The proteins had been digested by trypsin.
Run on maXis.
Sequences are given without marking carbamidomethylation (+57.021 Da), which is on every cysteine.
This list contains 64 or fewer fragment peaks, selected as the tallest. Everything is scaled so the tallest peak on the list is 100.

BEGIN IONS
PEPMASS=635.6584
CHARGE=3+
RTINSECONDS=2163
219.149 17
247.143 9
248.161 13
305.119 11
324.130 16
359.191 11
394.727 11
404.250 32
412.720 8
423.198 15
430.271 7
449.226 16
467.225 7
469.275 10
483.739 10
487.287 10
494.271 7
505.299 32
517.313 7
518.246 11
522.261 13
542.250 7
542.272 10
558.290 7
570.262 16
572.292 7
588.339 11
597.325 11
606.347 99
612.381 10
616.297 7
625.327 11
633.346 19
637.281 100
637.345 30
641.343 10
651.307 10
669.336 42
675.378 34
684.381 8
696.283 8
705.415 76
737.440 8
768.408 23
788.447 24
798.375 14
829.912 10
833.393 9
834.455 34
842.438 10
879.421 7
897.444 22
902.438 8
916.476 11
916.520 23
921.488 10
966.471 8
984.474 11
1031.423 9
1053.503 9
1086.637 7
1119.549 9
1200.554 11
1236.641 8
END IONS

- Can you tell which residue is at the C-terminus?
  Lysine [K].

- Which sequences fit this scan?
  VFADHVVESSEVTTGVTK (99%)

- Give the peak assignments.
  219.149: a2 | 247.143: b2 | 248.161: y2 | 324.130: internal ADH | 359.191: internal VTTG | 404.250: y4 | 423.198: internal ADHV | 449.226: b8²⁺ | 483.739: b9-H2O²⁺ | 487.287: y5-H2O | 505.299: y5 | 542.272: a5 | 570.262: b5 | 588.339: y6-H2O | 606.347: y6 | 641.343: a6 | 669.336: b6 | 705.415: y7 | 768.408: b7 | 829.912: y16²⁺ | 834.455: y8 | 897.444: b8 | 921.488: y9 | 966.471: b9-H2O | 984.474: b9 | 1053.503: b10-H2O | 1119.549: y11-H2O | 1200.554: b11 | 1236.641: y12

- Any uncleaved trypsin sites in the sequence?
  Zero.

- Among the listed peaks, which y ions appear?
  y2, y4, y5, y6, y7, y8, y9, y12 and y16.

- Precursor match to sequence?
  m/z calculated: 635.6582. Resulting error: +0.3 ppm.